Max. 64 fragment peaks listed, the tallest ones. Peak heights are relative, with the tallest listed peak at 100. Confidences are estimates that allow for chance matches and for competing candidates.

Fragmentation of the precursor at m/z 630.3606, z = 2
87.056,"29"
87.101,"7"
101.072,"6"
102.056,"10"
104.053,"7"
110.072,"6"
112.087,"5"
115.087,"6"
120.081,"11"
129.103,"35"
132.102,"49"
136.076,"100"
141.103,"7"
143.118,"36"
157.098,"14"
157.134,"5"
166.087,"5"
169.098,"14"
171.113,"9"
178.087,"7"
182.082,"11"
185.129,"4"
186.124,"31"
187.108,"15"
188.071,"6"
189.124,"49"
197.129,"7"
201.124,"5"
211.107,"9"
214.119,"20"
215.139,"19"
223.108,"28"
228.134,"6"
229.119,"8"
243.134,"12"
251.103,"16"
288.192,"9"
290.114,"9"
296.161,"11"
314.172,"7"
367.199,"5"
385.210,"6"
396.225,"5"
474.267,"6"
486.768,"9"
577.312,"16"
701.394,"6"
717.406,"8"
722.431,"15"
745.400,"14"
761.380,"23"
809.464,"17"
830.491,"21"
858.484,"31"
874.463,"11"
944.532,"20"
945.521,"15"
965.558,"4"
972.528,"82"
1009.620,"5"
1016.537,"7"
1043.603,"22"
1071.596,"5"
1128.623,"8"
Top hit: YSGIRPAINVGL 0.99
Modifications: none
Calculated mass: 1258.7034 Da
Mass error: +2.6 ppm
Explained intensity: 68%
Bonds covered: 7 of 11
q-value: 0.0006
Neutral mass: 1258.707 Da
Residues the ladder does not order: Y1-S2, G3-R5, P6-A7
Fragment matches: 132.102 y1 | 189.124 y2 | 288.192 y3 | 1009.620 y10 | 251.103 b2 | 577.312 b5 | 745.400 b7 | 858.484 b8 | 972.528 b9 | 486.768 b9(2+) | 1071.596 b10 | 1128.623 b11 | 171.113 y2-H2O | 385.210 y4-NH3 | 290.114 b3-H2O | 223.108 a2 | 717.406 a7 | 830.491 a8 | 944.532 a9 | 1043.603 a10 | 129.103 internal-VG-CO | 141.103 internal-PA-CO | 157.098 internal-VG | 157.134 internal-AI-CO | 169.098 internal-PA | 185.129 internal-AI | 186.124 internal-NV-CO | 214.119 internal-NV | 228.134 internal-IN | 396.225 internal-PAIN | 87.056 N immonium | 112.087 R-NH3 immonium | 136.076 Y immonium

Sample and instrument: Sample origin: Nitrospira moscoviensis. Experimental condition: strain: M-1; genome: NZ_CP011801.1; material: cells; medium: NOB mineral salts medium with nitrite; setting: membrane bioreactor, steady state; extract: membrane protein fraction (DDM solubilised). Digested with chymotrypsin. Acquired on Q Exactive.